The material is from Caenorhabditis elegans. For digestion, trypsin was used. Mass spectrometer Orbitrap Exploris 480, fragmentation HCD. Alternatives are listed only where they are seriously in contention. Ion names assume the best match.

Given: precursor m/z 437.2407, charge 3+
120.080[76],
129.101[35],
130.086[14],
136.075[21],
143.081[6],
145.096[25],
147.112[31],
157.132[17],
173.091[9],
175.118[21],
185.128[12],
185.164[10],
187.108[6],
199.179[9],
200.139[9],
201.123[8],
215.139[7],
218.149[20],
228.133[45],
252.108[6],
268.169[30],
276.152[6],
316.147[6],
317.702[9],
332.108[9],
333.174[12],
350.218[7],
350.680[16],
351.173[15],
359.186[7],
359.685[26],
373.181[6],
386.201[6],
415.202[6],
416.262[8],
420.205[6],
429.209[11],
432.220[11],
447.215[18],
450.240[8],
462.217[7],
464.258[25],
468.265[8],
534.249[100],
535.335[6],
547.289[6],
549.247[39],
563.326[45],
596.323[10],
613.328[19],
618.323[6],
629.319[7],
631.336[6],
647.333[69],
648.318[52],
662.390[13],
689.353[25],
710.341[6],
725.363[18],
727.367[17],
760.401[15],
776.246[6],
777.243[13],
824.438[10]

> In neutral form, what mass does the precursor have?
In daltons, 1308.700, from (m/z − 1.00728) × 3.

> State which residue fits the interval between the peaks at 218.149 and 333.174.
Measured gap 115.025 versus residue mass 115.027: a match to aspartate (D).

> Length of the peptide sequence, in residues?
12 residues.

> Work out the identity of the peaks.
{"y1": 147.112, "y2": 218.149, "y3": 333.174, "y4": 462.217, "y5": 549.247, "y6": 648.318, "b3": 350.218, "b4": 464.258, "b5": 563.326, "b6": 662.390, "y1-H2O": 129.101, "y1-NH3": 130.086, "y2-H2O": 200.139, "y2-NH3": 201.123, "y3-NH3": 316.147, "a2": 185.164, "a5": 535.335, "int. SED": 332.108, "int. VHN": 351.173, "int. VHNV": 450.240}

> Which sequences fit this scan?
  IVHNVVVSEDAK (high)